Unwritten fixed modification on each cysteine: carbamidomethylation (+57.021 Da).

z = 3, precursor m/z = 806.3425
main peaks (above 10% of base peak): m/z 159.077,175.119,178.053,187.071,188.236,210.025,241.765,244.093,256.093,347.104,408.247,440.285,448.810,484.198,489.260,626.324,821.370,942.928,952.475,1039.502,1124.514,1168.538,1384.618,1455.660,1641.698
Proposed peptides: {"DAGECGSVGEASEESPSAAHQWR": "99%"}
Calculated monoisotopic mass: 2415.9986 Da
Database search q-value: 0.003
Source protein: MKIAA0187 protein (Bms1, Q6ZQH0)
Annotation: 159.08 a2 | 175.12 y1 | 187.07 b2 | 244.09 b3 | 347.10 internal GEC | 489.26 y3 | 626.32 y4 | 821.37 y15(2+) | 942.93 y18(2+) | 952.48 y8 | 1039.50 y9 | 1168.54 y10 | 1384.62 y12 | 1455.66 y13 | 1641.70 y15

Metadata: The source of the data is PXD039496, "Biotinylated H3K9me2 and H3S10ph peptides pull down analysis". The sample analysed here came from Mus musculus. Recorded for this sample: strain: EGFP-SSC cell line; material: spermatogonial stem cell lysate; treatment: H3K9me2 peptide bait; time: 48 h differentiation co-culture; extract: biotin-streptavidin peptide pull-down, on-bead digest. Peptides were produced with trypsin as the protease. These spectra were measured on Orbitrap Fusion Lumos. Fragments with a clear isotope pattern were recalculated as singly charged ions.